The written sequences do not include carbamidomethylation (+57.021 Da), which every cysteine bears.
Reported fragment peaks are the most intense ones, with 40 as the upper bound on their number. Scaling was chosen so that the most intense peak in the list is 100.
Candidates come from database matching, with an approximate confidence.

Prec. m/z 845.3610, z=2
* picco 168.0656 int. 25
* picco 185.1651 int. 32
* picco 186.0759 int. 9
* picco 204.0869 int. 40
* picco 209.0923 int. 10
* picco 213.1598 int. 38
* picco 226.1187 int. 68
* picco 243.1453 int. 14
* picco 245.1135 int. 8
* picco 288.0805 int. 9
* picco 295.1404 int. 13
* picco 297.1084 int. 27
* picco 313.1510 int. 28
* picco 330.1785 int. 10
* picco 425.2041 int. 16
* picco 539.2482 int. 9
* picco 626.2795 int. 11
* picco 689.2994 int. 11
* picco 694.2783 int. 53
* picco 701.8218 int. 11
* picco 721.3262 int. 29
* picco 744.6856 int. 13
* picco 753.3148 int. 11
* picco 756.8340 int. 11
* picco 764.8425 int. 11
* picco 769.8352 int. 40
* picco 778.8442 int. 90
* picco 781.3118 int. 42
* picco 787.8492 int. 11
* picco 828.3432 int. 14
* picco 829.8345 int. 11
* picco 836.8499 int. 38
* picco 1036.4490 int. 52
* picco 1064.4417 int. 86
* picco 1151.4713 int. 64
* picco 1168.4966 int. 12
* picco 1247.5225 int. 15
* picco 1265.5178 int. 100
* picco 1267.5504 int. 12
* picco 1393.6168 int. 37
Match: DGDSYRSPWSNKYD
ID confidence: 99%
Close rivals: none
Modified residues: none; Theoretical neutral mass: 1688.7067 Da; Error: +0.5 ppm; Matched intensity: 65%; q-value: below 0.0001; Source protein: F-actin-capping protein subunit beta (Capzb, P47757); Location: 67-80; Protein's organism: Mus musculus; Order not shown by the fragments: G2-D3, S4-R6, P8-W9
Fragment matches: 243.15 -> int(NK), 288.08 -> b3, 297.11 -> y2, 330.18 -> int(SNK), 425.20 -> y3, 539.25 -> y4, 626.28 -> y5, 694.28 -> b6, 701.82 -> y11^2+, 753.31 -> a7, 769.84 -> b13-H2O^2+, 778.84 -> b13^2+, 781.31 -> b7, 787.85 -> y13^2+, 836.85 -> precursor-NH3^2+, 1036.45 -> a9, 1064.44 -> b9, 1151.47 -> b10, 1247.52 -> b11-H2O, 1265.52 -> b11, 1393.62 -> b12

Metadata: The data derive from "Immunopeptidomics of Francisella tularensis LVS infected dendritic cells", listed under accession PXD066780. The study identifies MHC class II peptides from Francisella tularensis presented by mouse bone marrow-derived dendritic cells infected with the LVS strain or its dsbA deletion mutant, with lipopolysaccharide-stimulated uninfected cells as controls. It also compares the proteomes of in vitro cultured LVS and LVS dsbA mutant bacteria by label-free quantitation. The samples were not digested with a protease. MS/MS acquired on Q Exactive.